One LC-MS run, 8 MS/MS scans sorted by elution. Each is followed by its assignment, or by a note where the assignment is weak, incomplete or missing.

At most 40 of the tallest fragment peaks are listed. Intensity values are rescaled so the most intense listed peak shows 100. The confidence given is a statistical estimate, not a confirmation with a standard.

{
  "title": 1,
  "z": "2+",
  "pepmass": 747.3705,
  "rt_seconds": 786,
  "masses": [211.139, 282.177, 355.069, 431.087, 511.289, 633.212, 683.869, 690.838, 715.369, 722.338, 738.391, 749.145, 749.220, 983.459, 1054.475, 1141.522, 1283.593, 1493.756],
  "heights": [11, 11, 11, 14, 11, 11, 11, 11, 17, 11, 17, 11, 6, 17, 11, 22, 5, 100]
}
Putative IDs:
- LPAASAGDM[Oxidation]VM[Oxidation]ATVK | 0.90
Elemental formula: C62H108N16O22S2
Matched intensity: 34%
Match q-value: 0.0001
Annotated peaks: y11 = 1141.522, p-CH4SO++ = 715.369, y9 = 983.459, b3 = 282.177, b6 = 511.289, y14++ = 690.838, y10 = 1054.475, y13 = 1283.593

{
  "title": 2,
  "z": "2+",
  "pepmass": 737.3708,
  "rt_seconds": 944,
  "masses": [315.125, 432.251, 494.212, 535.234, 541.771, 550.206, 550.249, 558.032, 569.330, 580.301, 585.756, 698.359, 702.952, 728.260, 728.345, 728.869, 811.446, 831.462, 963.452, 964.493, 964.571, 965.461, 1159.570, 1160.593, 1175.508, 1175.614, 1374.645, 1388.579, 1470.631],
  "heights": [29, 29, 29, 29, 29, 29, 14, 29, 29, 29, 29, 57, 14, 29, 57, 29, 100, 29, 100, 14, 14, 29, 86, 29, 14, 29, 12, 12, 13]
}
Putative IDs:
- YEEQILEHSGIR | 0.90
Elemental formula: C64H100N18O22
Matched intensity: 25%
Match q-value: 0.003
Annotated peaks: y7 = 811.446, y6 = 698.359, y4 = 432.251, b4 = 550.206, p-NH3++ = 728.869

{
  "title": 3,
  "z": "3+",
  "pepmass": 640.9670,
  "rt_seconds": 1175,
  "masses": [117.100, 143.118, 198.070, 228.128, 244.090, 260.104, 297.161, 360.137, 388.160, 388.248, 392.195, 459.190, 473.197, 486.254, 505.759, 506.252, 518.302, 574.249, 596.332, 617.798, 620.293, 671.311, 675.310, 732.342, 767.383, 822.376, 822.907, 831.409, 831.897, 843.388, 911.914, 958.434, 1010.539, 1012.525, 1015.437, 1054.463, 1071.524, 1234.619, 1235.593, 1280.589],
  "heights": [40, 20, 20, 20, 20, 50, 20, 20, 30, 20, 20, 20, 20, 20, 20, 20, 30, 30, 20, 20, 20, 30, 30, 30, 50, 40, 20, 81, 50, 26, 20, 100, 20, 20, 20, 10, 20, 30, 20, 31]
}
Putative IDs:
- VC[Carbamidomethyl]QAIDYIDATANSHSR | 0.90
Elemental formula: C79H125N25O29S
Matched intensity: 41%
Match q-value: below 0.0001
Annotated peaks: y9 = 958.434, y15++ = 831.409, b2 = 260.104, y14++ = 767.383, y15-H2O++ = 822.376, b3 = 388.160, y6 = 671.311, y12++ = 675.310, internal-C[Carbamidomethyl]QA = 360.137, y11++ = 617.798, y10 = 1071.524

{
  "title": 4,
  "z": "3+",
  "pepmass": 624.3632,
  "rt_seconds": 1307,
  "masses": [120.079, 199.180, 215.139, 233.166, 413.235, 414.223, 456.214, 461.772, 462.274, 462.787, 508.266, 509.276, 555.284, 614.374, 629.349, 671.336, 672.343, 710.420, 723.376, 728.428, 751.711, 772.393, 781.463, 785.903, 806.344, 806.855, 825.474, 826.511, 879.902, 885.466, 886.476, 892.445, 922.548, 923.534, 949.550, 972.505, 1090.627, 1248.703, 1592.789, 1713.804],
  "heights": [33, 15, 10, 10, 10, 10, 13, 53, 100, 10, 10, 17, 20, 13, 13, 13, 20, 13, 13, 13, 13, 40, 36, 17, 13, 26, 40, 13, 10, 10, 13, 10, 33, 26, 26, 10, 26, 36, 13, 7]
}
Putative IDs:
- LIVGAGQAAPAPPVGPALGSK | 0.90
Elemental formula: C85H143N23O24
Matched intensity: 43%
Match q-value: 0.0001
Annotated peaks: internal-PAPPV = 462.274, y10++ = 461.772, y9 = 825.474, b9 = 781.463, y10 = 922.548, y12 = 1090.627, b11 = 949.550, a2 = 199.180, y8 = 728.428, b8 = 710.420

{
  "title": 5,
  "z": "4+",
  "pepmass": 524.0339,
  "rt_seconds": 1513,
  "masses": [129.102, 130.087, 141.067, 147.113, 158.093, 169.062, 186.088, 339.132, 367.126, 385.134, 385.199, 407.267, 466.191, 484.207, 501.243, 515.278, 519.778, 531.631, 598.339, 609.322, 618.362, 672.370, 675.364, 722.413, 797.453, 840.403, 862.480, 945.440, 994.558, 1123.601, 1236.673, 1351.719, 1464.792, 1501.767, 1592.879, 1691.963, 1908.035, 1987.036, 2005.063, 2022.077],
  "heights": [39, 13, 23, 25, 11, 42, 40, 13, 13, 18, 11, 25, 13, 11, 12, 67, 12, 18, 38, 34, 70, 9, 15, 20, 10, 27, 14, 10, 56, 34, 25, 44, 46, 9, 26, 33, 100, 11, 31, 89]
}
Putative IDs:
- ANDTVKIDLESGKISDFIK | 0.99
Elemental formula: C92H153N23O32
Matched intensity: 74%
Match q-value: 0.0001
Annotated peaks: y17 = 1908.035, y18 = 2022.077, y9 = 994.558, y13 = 1464.792, y12 = 1351.719, b2-NH3 = 169.062, b2 = 186.088, y1-H2O = 129.102, y16+++ = 598.339, y5 = 609.322, y10 = 1123.601, y15 = 1691.963, y18-NH3 = 2005.063, b8-NH3 = 840.403, y14 = 1592.879, y11 = 1236.673, y1 = 147.113, y3 = 407.267, y6 = 722.413, y14+++ = 531.631, b4-NH3 = 385.134, y1-NH3 = 130.087, p-NH3++++ = 519.778, b5-NH3 = 484.207, a2 = 158.093

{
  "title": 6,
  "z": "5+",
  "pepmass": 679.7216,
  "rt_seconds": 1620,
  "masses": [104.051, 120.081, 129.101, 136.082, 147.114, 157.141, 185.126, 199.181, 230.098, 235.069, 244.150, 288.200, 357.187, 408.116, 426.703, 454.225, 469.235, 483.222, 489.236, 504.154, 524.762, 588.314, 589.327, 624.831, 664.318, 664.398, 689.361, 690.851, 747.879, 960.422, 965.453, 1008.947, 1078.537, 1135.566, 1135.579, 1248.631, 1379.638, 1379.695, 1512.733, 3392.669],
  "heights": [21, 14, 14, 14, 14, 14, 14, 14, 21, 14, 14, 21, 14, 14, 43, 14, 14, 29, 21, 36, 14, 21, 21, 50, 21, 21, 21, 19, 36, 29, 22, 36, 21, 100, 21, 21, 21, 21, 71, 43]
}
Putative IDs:
- RGEGHWEILGIMPC[Carbamidomethyl]MDPPRDDTAATVNEAR | 0.90
Elemental formula: C142H224N44O47S3
Matched intensity: 47%
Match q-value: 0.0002
Annotated peaks: b10 = 1135.566, y14 = 1512.733, b11++ = 624.831, internal-PC[Carbamidomethyl]MD = 504.154, y14-H2O++ = 747.879, b8 = 965.453, immonium M = 104.051, y4 = 489.236, y5 = 588.314, y6 = 689.361, b9 = 1078.537, b11 = 1248.631, b12 = 1379.695, y3-H2O = 357.187

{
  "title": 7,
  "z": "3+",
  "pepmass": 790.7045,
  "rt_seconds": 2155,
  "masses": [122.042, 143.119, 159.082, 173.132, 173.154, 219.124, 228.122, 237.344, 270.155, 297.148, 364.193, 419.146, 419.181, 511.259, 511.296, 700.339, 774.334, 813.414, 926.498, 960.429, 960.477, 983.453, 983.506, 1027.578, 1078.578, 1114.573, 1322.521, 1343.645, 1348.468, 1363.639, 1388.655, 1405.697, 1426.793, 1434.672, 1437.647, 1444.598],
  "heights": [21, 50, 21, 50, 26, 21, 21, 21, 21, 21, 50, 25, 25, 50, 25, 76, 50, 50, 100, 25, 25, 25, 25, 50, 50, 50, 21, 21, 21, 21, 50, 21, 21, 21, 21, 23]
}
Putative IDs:
- TVYFGDLGENC[Carbamidomethyl]STLINYFEK | 0.90
Elemental formula: C107H156N24O35S
Matched intensity: 41%
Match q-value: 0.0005
Annotated peaks: y7 = 926.498, y5 = 700.339, a2 = 173.132, b3 = 364.193, b4 = 511.259, y6 = 813.414, y9 = 1114.573, y11 = 1388.655, b13 = 1444.598

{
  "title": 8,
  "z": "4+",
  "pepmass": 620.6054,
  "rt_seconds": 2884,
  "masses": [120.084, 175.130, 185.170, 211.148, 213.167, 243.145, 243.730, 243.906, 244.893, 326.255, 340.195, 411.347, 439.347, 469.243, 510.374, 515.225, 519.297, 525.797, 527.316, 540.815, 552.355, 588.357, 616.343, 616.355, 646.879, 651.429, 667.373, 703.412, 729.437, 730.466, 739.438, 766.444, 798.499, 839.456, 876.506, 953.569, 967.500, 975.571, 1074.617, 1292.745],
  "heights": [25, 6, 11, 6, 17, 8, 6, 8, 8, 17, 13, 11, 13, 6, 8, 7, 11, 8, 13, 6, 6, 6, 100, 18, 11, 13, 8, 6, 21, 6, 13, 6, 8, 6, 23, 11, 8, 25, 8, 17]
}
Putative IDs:
- LVLIANDVDPIELVVFLPALC[Carbamidomethyl]R | 0.60
Annotated peaks: p-NH3++++ = 616.343, immonium F = 120.084, b7 = 739.438, b5 = 510.374, y9 = 1074.617

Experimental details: Recorded for this sample: organism: Schwanniomyces etchellsii; strain: CECT 11406; material: yeast cells. Cleavage enzyme: trypsin. Acquisition instrument: TripleTOF 6600+.